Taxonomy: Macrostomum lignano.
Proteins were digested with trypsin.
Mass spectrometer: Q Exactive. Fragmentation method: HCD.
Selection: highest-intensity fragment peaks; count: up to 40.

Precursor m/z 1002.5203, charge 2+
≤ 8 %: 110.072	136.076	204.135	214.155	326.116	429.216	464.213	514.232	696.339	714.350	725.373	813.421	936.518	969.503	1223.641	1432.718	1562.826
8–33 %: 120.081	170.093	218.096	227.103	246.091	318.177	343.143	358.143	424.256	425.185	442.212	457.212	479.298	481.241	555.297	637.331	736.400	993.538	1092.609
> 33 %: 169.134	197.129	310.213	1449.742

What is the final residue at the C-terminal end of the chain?
K (lysine).

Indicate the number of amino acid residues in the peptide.
The peptide has 19 residues.

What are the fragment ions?
197.129 is int. PV; 169.134 is int. PV-CO; 1449.742 is y14; 310.213 is int. PVL; 218.096 is a2; 246.091 is b2; 637.331 is y6; 481.241 is y4; 343.143 is b3; 993.538 is y10; 442.212 is b4; 736.400 is y7; 358.143 is int. PEM; 227.103 is int. PE; 555.297 is b5; 318.177 is y3; 425.185 is b4-NH3; 457.212 is int. PEMV; 1092.609 is y11; 136.076 is immonium Y; 204.135 is y2; 1223.641 is y12; 725.373 is y14²⁺; 326.116 is b3-NH3; 936.518 is y9; 1432.718 is y14-NH3; 1562.826 is y15; 464.213 is y4-NH3; 514.232 is int. PEMVG

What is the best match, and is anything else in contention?
NMPVLPEMVGSIVGVYNGK (confidence 0.99)

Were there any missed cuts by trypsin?
No missed cleavages.

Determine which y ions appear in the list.
y2, y3, y4, y6, y7, y9, y10, y11, y12, y14 and y15.

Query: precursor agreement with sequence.
+2.0 ppm, based on a calculated m/z of 1002.5183.

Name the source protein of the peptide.
40S ribosomal protein S15 (BOX15_Mlig001018g10, A0A267ENC9), residues 81 to 99.